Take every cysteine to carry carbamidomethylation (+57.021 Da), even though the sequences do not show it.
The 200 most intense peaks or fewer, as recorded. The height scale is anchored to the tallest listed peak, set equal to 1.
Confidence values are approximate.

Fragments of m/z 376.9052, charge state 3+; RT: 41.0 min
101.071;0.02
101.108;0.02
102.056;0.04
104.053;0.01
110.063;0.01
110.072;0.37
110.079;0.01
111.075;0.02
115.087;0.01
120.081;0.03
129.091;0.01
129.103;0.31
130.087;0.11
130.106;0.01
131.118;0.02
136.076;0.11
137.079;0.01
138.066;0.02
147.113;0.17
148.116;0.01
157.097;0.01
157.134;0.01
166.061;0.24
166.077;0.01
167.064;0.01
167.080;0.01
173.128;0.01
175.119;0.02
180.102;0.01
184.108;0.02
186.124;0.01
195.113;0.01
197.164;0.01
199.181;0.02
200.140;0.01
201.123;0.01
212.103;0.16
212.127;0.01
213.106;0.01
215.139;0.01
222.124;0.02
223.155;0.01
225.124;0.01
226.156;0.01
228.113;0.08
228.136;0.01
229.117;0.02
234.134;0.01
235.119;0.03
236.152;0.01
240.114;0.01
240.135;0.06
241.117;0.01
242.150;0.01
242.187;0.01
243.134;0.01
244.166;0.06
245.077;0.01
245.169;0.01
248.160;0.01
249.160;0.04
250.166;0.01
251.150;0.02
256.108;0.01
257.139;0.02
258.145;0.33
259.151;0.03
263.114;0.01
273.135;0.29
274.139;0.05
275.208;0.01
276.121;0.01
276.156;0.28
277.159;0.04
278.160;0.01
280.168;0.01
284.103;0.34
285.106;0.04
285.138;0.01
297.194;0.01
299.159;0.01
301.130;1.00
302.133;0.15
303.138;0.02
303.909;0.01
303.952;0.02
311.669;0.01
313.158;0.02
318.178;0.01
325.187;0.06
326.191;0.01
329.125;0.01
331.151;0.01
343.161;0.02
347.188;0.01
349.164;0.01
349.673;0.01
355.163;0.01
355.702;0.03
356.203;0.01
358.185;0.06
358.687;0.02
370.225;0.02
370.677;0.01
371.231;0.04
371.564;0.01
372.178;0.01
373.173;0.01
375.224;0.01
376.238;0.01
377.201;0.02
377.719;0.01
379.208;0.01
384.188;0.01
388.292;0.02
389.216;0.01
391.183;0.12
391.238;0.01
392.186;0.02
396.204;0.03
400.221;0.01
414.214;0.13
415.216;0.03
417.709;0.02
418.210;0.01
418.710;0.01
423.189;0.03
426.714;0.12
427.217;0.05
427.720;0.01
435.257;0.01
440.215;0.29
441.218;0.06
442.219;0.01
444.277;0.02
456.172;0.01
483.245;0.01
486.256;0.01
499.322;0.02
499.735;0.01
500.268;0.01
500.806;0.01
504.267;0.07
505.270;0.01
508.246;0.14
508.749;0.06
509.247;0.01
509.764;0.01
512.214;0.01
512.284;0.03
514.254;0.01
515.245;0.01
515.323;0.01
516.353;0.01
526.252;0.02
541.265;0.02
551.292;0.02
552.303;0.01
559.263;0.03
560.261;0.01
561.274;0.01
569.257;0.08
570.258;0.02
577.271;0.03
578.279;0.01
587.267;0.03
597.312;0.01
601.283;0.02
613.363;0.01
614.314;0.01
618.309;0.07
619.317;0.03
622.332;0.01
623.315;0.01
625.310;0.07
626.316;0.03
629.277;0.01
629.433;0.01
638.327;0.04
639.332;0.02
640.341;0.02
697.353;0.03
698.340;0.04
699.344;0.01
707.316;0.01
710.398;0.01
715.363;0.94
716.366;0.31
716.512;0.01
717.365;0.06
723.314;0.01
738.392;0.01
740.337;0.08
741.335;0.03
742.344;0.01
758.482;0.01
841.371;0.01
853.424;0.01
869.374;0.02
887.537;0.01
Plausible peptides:
  KLEELQLKK (confidence 0.90)
Formula: C51H93N13O15
Protein match: Serine/threonine-protein phosphatase 2A 56 kDa regulatory subunit alpha isoform (Ppp2r5a, Q6PD03)
Protein positions: 457-465
Species: Mus musculus
Stretches of unproven order: none
Ions assigned:
m/z 101.07: imm Q
m/z 101.11: a1
m/z 102.06: imm E
m/z 129.10: y1-H2O
m/z 130.09: y1-NH3
m/z 130.11: y1-H2O 13C
m/z 147.11: y1
m/z 148.12: y1 13C
m/z 242.19: b2
m/z 275.21: y2
m/z 371.23: b3
m/z 388.29: y3
m/z 435.26: y7-H2O(2+)
m/z 483.25: b4-NH3
m/z 499.32: y4-NH3
m/z 500.27: b4
m/z 500.81: y8(2+)
m/z 516.35: y4
m/z 613.36: b5
m/z 629.43: y5
m/z 758.48: y6

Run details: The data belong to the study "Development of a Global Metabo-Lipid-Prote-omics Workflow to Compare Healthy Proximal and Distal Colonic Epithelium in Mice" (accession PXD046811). The sample is from Mus musculus. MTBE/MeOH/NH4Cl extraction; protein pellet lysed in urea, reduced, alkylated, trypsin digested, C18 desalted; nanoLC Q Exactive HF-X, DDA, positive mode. enzyme=trypsin. Recorded with HCD fragmentation (instrument: Q Exactive HF-X).